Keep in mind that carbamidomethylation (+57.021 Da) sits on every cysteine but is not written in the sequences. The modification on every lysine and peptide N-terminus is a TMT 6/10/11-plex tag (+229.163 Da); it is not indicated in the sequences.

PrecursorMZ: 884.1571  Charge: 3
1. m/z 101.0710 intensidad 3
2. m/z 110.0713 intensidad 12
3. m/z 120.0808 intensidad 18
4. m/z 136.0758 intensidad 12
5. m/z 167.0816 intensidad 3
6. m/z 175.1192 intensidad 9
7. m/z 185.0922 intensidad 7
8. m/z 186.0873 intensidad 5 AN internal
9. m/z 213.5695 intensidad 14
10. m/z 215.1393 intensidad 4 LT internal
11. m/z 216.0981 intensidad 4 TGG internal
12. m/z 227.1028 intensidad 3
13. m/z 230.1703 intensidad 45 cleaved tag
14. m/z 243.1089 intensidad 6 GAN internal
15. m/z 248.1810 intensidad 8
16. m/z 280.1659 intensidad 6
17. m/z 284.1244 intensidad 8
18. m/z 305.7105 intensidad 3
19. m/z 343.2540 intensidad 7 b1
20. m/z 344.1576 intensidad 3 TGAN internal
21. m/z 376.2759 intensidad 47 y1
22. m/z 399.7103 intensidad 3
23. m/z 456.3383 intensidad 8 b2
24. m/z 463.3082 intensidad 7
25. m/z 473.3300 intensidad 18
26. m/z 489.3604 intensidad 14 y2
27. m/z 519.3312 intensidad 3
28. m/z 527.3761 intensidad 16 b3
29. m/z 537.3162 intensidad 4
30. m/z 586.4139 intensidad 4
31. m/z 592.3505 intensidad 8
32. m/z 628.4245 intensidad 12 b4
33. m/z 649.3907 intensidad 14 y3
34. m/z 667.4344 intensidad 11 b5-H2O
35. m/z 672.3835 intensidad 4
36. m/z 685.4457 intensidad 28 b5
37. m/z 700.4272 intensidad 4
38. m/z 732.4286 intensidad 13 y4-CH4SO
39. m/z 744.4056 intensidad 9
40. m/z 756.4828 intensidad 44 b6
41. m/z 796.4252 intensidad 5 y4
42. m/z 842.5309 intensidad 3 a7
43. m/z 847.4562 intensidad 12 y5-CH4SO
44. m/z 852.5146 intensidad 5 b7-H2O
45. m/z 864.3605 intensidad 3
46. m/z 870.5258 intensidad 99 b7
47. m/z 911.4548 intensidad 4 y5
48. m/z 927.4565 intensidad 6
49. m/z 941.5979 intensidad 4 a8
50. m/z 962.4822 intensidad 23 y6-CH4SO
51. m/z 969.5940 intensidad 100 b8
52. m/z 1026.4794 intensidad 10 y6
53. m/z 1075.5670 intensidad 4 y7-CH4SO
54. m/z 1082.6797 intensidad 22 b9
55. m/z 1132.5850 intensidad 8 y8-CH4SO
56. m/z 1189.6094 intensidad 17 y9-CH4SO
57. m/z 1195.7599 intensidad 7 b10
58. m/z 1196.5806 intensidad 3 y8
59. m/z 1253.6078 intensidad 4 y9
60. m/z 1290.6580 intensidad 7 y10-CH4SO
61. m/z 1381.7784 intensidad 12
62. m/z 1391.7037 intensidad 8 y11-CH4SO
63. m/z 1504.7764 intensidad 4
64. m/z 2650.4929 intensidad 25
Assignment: ILATGANVILTTGGIDDM[+15.9949]CLK
Conf.: high
Modified residues: oxidation on M18 | Chemical formula: C109[13C]8H202N26[15N]2O36S2 | Explained intensity: 74% | Bonds covered: 18 of 20 | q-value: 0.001 | Species: Homo sapiens | Observed mass: 2649.449 Da | Order not shown by the fragments: G14-I15

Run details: Biological source: Homo sapiens. Experimental condition: material: esophageal biopsy; multiplexed: Barrett's esophagus, paired adjacent normal and non-Barrett's control biopsies. Proteolytic enzyme: trypsin. The instrument in this experiment was Q Exactive HF-X. Peaks come from MaxQuant's processed lists, in which most multiply charged fragments are given as 1+.